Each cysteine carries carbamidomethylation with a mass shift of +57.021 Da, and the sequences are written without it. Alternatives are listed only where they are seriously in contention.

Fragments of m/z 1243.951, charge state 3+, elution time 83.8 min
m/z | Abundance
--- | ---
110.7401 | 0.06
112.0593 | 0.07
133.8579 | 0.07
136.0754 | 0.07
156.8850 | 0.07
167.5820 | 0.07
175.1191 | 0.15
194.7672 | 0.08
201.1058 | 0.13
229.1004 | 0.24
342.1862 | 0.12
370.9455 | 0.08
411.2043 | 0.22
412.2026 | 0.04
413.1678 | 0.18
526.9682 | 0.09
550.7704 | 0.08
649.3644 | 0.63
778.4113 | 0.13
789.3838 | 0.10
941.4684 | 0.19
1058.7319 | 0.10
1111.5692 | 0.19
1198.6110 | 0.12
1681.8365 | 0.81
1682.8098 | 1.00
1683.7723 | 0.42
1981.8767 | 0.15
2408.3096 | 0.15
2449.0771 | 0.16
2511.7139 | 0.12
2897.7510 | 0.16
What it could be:
1. IYANDFDLLAISNAPMLSVPDEAASGIYEPYITR (tentative, 60%)
Measured neutral mass: 3728.831 Da
Matched peaks: 136.0754 -> immonium Y, 175.1191 -> y1, 201.1058 -> PM-CO internal, 229.1004 -> PM internal, 342.1862 -> PML internal, 413.1678 -> PDEA internal, 649.3644 -> y5, 778.4113 -> y6, 941.4684 -> y7, 1111.5692 -> y9, 1198.6110 -> y10, 1681.8365 -> y15, 1682.8098 -> y31-H2O++

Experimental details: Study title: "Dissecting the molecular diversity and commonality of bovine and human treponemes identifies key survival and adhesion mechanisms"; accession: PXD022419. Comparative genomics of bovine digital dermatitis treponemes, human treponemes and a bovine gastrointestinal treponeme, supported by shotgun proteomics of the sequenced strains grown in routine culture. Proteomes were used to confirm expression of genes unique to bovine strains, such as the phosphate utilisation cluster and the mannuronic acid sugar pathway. Conditions of this sample: organism: Treponema pedis; material: cell pellet. Cleaved with trypsin. Analysis was carried out on Q Exactive.